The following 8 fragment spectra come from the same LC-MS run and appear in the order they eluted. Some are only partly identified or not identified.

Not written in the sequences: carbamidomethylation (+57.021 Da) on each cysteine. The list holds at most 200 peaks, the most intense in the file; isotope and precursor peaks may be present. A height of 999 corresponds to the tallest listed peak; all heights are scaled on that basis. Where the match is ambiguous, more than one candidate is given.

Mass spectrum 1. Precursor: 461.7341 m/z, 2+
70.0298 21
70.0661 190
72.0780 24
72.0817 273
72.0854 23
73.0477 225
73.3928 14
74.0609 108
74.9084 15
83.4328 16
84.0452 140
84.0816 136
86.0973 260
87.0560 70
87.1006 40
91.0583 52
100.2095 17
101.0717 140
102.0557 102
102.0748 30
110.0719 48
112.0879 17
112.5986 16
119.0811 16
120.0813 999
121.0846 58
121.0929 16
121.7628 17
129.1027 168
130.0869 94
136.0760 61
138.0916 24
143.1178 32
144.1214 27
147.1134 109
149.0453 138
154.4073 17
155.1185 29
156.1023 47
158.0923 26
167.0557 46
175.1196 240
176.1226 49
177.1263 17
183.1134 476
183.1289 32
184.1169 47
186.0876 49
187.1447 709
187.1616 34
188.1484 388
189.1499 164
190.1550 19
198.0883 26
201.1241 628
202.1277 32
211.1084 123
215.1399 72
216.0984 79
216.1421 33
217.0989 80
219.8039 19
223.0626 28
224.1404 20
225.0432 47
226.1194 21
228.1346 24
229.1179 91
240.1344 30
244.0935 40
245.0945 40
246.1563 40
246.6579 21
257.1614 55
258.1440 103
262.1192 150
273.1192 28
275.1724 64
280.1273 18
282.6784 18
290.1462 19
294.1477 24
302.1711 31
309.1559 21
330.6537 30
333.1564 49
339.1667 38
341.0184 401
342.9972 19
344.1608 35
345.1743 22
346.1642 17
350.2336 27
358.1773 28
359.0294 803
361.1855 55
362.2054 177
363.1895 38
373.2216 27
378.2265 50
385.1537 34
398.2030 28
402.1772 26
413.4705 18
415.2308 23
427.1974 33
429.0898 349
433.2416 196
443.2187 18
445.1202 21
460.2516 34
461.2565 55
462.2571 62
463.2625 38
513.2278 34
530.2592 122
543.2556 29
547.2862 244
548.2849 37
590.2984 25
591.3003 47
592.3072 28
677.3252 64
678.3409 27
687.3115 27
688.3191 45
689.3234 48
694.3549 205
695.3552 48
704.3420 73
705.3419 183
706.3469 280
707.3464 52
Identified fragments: y1+ = 147.1134; y2+ = 275.1724; y3+ = 362.2054; y4+ = 433.2416; y5+ = 547.2862; y6+ = 694.3549; b2+ = 229.1179; y1-H2O+ = 129.1027; y1-NH3+ = 130.0869; y2-H2O+ = 257.1614; y2-NH3+ = 258.1440; y3-NH3+ = 345.1743; y4-H2O+ = 415.2308; y5-NH3+ = 530.2592; y6-NH3+ = 677.3252; y6-NH3++ = 339.1667; b2-H2O+ = 211.1084; b3-H2O+ = 358.1773; b5-H2O+ = 543.2556; a1+ = 102.0557; a2+ = 201.1241; int. NAS = 273.1192; int. FNA = 333.1564; int. VFN = 361.1855; Imm-V = 72.0817; Imm-E-H2O = 84.0452; Imm-K-NH3 = 84.0816; Imm-N = 87.0560; Imm-Q = 101.0717; Imm-F = 120.0813; Imm-Q isotope = 102.0748; Imm-F isotope = 121.0846; a2+ isotope = 202.1277; y5+ isotope = 548.2849; y6+ isotope = 695.3552
Top candidate: EVFNASQK
Estimated confidence: confident, 99%

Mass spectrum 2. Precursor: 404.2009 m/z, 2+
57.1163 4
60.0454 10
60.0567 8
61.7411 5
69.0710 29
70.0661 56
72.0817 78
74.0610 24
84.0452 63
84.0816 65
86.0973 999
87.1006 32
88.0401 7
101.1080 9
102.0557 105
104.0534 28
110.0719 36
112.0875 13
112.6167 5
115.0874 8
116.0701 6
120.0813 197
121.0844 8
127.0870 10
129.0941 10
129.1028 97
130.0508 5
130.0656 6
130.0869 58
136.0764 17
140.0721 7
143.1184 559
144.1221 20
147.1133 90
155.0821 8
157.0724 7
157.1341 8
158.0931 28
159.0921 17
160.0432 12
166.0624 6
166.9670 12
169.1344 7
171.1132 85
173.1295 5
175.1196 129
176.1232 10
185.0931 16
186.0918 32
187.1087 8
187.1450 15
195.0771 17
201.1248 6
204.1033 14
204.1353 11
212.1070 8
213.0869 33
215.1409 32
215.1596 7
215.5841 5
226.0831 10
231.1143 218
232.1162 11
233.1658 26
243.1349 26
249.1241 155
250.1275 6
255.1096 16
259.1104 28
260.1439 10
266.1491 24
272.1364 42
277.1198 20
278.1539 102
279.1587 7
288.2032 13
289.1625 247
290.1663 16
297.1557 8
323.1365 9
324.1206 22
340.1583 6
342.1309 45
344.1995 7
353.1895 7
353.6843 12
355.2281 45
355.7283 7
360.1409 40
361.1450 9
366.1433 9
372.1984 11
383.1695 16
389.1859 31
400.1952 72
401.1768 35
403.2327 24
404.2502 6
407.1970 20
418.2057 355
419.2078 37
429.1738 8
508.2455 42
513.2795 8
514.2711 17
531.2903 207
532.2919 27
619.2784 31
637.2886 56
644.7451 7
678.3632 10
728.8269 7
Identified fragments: y1+ = 147.1133; y2+ = 278.1539; y3+ = 407.1970; y4+ = 508.2455; y5+ = 637.2886; b2+ = 171.1132; y1-H2O+ = 129.1028; y1-NH3+ = 130.0869; y2-H2O+ = 260.1439; y3-H2O+ = 389.1859; y5-H2O+ = 619.2784; a2+ = 143.1184; int. LE-CO = 215.1409; int. LE = 243.1349; int. ETE-H2O = 342.1309; int. ETE = 360.1409; Imm-T = 74.0610; Imm-E-H2O = 84.0452; Imm-K-NH3 = 84.0816; Imm-L/I = 86.0973; Imm-K = 101.1080; Imm-E = 102.0557; Imm-M = 104.0534; Imm-L/I isotope = 87.1006; a2+ isotope = 144.1221; y2+ isotope = 279.1587; int. ETE isotope = 361.1450
Top candidate: GLETEMK
Estimated confidence: probable, 90%

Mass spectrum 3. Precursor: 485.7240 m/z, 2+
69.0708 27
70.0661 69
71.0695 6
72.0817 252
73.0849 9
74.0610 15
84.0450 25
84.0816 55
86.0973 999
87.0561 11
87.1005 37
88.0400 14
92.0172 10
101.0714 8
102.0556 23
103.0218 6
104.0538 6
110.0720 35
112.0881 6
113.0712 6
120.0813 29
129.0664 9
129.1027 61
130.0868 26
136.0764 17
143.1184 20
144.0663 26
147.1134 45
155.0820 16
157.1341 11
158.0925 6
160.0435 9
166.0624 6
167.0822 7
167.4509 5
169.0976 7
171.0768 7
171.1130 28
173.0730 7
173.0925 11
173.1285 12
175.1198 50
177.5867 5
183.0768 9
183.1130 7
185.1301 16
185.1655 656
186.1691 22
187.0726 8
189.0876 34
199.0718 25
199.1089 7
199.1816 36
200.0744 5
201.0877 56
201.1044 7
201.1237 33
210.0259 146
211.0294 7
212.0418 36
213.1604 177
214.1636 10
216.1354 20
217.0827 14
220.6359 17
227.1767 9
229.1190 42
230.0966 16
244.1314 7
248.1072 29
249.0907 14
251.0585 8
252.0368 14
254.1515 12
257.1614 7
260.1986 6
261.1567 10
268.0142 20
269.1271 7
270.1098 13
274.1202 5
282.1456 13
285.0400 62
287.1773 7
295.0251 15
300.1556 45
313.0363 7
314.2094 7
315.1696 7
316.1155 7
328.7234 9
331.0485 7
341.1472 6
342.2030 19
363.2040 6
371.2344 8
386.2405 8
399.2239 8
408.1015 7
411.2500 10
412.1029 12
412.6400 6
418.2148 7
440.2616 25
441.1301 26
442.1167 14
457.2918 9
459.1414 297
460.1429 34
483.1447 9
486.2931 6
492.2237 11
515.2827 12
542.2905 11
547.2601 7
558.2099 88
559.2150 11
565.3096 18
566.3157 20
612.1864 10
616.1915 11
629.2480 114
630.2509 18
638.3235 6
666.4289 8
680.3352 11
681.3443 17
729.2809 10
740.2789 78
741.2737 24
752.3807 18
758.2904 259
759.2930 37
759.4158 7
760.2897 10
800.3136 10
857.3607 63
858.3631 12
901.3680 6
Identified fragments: none made
Top candidate: none found

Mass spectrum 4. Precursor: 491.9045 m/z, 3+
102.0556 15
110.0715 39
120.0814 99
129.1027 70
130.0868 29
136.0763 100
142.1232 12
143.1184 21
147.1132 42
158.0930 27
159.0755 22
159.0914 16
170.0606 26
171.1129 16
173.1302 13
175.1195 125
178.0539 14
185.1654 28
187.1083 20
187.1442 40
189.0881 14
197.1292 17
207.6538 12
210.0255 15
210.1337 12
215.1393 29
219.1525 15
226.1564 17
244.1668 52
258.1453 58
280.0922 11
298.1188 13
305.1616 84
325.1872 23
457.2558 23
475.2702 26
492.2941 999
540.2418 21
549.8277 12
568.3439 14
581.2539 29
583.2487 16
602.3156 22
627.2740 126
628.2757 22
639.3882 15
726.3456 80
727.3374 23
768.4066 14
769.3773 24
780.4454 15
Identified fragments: none made
Top candidate: unassigned

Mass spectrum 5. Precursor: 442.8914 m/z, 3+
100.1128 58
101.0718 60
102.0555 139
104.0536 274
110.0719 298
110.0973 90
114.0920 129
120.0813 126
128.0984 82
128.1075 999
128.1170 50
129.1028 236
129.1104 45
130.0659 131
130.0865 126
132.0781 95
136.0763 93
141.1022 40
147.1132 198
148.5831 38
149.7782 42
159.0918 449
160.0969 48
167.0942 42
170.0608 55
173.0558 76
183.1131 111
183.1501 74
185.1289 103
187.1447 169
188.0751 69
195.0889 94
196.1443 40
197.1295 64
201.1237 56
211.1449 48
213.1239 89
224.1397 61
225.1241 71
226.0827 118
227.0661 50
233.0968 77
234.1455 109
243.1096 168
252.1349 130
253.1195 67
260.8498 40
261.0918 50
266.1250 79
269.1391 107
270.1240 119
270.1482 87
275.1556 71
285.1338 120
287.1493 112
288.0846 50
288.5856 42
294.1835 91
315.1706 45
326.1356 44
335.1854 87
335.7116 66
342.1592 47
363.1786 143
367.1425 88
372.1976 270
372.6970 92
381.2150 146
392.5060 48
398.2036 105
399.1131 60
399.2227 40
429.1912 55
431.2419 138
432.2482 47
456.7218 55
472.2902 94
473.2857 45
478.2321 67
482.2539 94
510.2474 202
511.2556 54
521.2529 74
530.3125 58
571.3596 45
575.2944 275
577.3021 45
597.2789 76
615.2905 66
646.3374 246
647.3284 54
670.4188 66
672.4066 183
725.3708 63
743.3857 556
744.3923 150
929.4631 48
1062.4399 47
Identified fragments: none made
Top candidate: unknown

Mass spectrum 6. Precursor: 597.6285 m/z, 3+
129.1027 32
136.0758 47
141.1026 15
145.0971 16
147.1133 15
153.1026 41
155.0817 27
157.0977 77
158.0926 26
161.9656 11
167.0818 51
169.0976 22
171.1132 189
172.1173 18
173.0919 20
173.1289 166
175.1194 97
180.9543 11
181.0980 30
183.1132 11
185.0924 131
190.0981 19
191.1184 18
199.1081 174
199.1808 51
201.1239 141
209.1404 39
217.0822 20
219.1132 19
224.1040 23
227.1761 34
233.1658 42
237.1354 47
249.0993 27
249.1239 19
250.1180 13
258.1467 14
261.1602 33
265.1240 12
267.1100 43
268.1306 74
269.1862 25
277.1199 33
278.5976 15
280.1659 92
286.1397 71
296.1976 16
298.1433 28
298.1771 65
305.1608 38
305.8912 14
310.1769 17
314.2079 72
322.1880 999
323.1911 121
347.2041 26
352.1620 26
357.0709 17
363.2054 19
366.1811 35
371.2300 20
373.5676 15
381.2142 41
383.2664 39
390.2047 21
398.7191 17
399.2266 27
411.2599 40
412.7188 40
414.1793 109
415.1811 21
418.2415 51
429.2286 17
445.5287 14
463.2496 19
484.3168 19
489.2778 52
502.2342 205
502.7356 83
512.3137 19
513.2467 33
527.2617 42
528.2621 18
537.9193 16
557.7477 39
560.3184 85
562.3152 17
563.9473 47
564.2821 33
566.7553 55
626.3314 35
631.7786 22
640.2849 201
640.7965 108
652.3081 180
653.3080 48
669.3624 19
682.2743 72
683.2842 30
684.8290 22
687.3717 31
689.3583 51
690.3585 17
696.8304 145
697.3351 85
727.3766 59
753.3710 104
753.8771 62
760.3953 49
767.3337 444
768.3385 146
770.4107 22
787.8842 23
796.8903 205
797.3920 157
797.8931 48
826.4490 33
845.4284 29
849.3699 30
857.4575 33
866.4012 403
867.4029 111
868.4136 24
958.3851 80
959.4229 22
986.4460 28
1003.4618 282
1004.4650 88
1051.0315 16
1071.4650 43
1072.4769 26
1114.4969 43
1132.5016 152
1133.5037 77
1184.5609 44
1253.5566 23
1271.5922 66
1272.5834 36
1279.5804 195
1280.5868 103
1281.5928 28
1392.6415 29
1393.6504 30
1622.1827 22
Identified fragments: none made
Top candidate: none found

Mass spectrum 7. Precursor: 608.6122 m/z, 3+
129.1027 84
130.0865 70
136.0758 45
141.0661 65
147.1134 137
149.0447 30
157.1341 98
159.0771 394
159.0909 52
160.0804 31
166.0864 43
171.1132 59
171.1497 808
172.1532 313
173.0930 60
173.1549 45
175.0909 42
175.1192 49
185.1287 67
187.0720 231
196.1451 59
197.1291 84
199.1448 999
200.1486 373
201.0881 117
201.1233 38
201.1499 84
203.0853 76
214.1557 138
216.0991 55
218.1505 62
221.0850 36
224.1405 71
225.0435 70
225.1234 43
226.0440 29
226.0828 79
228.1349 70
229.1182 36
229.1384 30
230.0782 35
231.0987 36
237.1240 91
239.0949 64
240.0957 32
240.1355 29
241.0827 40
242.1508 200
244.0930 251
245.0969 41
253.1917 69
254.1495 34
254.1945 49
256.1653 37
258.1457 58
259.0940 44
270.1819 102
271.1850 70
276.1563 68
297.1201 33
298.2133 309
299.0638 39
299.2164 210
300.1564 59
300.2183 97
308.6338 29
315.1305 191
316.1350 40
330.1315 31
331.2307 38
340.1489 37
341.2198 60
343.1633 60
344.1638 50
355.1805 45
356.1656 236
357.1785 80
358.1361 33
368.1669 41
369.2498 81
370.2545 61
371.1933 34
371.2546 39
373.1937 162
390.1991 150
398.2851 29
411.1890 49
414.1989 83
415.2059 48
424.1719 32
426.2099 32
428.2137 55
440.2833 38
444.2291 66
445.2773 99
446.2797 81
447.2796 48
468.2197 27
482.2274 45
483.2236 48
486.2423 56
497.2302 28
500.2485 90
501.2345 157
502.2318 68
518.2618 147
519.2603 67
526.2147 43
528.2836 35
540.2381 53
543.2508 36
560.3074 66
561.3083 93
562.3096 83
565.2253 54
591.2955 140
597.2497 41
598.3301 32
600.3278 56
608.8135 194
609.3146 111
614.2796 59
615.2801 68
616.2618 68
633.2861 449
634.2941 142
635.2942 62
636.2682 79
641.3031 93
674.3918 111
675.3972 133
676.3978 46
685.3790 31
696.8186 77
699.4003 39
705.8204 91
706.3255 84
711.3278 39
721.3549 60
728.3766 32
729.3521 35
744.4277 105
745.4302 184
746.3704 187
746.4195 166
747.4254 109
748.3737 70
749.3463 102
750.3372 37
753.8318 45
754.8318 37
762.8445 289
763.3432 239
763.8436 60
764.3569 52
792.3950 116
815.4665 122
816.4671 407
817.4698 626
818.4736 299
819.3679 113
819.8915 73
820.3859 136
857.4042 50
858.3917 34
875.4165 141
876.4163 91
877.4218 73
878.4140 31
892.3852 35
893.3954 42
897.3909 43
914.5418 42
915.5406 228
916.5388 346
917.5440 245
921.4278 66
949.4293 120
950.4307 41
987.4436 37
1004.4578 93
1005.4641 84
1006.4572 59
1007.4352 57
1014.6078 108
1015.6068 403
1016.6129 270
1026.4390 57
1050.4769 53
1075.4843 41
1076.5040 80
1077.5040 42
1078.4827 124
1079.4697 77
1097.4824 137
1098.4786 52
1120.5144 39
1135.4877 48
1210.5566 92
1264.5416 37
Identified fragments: none made
Top candidate: no reliable match

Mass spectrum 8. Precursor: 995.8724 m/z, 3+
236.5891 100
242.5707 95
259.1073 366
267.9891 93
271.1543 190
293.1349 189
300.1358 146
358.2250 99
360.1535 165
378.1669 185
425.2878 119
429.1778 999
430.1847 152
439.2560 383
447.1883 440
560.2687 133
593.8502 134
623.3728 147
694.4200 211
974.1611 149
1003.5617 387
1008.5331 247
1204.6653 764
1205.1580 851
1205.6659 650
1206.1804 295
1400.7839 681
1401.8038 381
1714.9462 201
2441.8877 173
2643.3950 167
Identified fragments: y8+ = 1003.5617; y12+ = 1400.7839; y22++ = 1204.6653; b3+ = 378.1669; b2-H2O+ = 259.1073; b3-H2O+ = 360.1535; b4-H2O+ = 447.1883; b5-H2O+ = 560.2687; int. PILD = 439.2560; y22++ isotope = 1205.1580; y22++ 2nd isotope = 1205.6659
Top candidate: [+42.0106]-SFTSIPILDLAAAQDPATKPQFLTELR
Estimated confidence: possible, 60%
Not ruled out: something unlisted, possible, 40%

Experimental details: The sample originates from Fusarium graminearum. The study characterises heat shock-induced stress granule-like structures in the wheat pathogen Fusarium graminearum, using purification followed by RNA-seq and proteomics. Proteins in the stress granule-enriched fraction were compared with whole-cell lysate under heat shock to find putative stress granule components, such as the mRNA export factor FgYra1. Sample conditions: extract: stress granule-enriched fraction. The digestion used trypsin. Acquisition was done on Q Exactive.